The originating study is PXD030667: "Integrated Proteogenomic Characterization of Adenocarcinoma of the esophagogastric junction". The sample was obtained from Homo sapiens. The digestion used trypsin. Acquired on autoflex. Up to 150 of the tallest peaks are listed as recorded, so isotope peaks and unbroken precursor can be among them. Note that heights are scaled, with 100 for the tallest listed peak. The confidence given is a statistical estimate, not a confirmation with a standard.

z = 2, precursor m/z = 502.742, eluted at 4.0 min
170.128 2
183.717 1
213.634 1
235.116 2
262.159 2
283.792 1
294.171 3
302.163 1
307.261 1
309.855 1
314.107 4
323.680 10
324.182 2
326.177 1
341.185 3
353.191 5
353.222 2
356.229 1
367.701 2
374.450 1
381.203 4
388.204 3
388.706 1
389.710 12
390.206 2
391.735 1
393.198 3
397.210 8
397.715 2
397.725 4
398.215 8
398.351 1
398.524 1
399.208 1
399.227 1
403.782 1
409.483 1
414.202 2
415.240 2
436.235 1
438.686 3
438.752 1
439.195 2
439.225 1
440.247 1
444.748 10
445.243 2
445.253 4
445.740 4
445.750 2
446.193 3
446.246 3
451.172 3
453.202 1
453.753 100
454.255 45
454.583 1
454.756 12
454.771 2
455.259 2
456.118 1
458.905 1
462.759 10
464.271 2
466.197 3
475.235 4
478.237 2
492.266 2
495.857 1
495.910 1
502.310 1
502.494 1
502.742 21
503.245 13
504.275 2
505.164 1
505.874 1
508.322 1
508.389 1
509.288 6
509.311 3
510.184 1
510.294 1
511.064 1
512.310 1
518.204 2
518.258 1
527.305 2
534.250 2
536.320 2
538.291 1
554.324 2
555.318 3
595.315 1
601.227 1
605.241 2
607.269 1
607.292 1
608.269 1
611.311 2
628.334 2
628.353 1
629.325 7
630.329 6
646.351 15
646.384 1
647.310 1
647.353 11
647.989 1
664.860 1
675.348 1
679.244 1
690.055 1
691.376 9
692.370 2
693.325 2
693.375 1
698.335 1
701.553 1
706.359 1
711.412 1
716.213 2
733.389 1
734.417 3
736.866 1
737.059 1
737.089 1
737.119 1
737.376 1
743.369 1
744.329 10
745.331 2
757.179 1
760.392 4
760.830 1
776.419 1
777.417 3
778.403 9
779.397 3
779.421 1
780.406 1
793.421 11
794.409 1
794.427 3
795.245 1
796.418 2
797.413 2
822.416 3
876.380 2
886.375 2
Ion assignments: 314.107 y2+, 451.172 y3+, 607.269 y4+, 744.329 y5+, 398.215 b3+, 554.324 b4+, 691.376 b5+, 353.191 y3-H3PO4+, 509.288 y4-H3PO4+, 646.351 y5-H3PO4+, 323.680 y5-H3PO4++, 793.421 y6-H3PO4+, 397.210 y6-H3PO4++, 760.392 b6-H3PO4+, 453.753 precursor-H3PO4++, 502.742 precursor++, 324.182 y5-H3PO4++ isotope, 397.715 y6-H3PO4++ isotope, 454.255 precursor-H3PO4++ isotope, 454.756 precursor-H3PO4++ 2nd isotope, 455.259 precursor-H3PO4++ 3rd isotope, 503.245 precursor++ isotope, 510.294 y4-H3PO4+ isotope, 608.269 y4+ isotope, 647.353 y5-H3PO4+ isotope, 745.331 y5+ isotope, 794.427 y6-H3PO4+ isotope
Shortlist:
#1 LFHRHS(ph)K	99%
Calculated monoisotopic mass: 1003.4753 Da
Share of listed intensity explained: 58%
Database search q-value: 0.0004
Protein's organism: Homo sapiens
Order not shown by the fragments: L1-F2, S6-K7